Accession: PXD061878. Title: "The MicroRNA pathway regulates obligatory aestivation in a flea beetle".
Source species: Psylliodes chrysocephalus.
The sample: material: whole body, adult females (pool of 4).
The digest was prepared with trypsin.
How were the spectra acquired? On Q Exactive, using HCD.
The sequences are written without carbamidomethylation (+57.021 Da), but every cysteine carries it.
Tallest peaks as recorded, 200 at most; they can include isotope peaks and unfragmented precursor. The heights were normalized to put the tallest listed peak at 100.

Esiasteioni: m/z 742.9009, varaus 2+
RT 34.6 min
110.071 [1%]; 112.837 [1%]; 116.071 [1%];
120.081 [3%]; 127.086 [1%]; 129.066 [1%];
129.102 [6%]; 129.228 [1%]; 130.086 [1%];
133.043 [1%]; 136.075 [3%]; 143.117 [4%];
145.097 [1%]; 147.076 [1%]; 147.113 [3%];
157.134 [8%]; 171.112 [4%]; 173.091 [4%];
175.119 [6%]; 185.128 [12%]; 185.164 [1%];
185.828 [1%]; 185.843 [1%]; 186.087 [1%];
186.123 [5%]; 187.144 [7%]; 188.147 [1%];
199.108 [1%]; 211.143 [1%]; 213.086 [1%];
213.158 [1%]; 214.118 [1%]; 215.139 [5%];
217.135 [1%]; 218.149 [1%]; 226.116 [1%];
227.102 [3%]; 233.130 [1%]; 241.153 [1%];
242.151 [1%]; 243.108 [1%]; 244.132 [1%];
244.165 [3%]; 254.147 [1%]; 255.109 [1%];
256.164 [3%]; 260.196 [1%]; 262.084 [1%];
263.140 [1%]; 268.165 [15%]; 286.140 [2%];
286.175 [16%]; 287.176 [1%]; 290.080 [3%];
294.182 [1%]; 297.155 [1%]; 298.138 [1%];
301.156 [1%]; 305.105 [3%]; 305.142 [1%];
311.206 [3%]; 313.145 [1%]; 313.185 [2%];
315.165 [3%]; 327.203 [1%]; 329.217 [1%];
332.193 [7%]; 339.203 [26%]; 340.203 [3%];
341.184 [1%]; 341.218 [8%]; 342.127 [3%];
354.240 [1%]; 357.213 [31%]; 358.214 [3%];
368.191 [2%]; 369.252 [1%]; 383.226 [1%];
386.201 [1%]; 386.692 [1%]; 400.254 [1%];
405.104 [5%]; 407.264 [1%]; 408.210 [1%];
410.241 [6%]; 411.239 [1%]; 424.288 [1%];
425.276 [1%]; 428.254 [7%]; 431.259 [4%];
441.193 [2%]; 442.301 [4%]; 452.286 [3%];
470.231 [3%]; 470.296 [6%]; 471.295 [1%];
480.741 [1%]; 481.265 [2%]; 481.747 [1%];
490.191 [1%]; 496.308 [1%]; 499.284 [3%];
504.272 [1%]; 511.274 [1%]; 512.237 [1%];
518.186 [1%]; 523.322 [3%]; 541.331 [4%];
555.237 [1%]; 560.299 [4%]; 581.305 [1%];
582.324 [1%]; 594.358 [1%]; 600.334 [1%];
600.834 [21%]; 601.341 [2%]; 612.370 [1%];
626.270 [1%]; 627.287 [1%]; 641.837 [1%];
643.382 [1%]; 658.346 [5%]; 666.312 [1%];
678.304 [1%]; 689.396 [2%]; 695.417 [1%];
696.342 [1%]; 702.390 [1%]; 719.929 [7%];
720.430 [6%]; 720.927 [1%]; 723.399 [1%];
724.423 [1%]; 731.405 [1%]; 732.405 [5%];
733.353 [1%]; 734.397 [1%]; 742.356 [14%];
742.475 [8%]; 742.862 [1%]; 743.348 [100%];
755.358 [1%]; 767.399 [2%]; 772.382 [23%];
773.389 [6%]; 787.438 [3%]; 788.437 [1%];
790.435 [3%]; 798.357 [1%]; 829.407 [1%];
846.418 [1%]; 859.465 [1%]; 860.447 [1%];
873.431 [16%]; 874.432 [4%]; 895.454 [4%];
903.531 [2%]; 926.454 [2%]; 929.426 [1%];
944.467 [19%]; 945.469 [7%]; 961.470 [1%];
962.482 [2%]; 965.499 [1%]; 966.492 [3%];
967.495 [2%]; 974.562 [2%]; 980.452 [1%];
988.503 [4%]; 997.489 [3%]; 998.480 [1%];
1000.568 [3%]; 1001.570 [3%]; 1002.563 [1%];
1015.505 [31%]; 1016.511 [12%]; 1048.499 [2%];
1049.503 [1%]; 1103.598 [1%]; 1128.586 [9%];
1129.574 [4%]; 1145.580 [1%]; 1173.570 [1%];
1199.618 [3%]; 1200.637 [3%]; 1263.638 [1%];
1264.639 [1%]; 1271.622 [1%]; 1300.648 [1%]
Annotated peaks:
* 129.102 = y1-H2O+
* 130.086 = y1-NH3+
* 145.097 = int TA-CO
* 147.113 = y1+
* 157.134 = a2+
* 171.112 = int TP-CO
* 173.091 = int TA
* 185.128 = b2+
* 186.087 = int NA
* 186.123 = int VN-CO
* 187.144 = int LT-CO
* 188.147 = int LT-CO 13C
* 199.108 = int TP
* 213.086 = int PD
* 214.118 = int VN
* 215.139 = int LT
* 218.149 = y2+
* 256.164 = int AIA
* 268.165 = b3-H2O+
* 286.175 = b3+
* 287.176 = b3+ 13C
* 315.165 = y3-NH3+
* 327.203 = int AIAA
* 329.217 = a4+
* 332.193 = y3+
* 339.203 = b4-H2O+
* 340.203 = b4-H2O+ 13C
* 341.184 = int AATP
* 342.127 = int PDE
* 357.213 = b4+
* 358.214 = b4+ 13C
* 386.692 = y7++
* 431.259 = y4+
* 442.301 = a5+
* 452.286 = b5-H2O+
* 470.296 = b5+
* 471.295 = b5+ 13C
* 523.322 = b6-H2O+
* 541.331 = b6+
* 555.237 = int PDEVN
* 560.299 = y5+
* 594.358 = b7-H2O+
* 612.370 = b7+
* 641.837 = y13-H2O++
* 755.358 = y7-NH3+
* 772.382 = y7+
* 773.389 = y7+ 13C
* 873.431 = y8+
* 874.432 = y8+ 13C
* 926.454 = y9-H2O+
* 944.467 = y9+
* 945.469 = y9+ 13C
* 997.489 = y10-H2O+
* 998.480 = y10-NH3+
* 1015.505 = y10+
* 1016.511 = y10+ 13C
* 1128.586 = y11+
* 1199.618 = y12+
Candidate: ALTAIAATPDEVNAK
Chance of being right: 99%
Next best: -
Elemental formula: C64H109N17O23
Share of listed intensity explained: 48%
Bond coverage: 12 of 14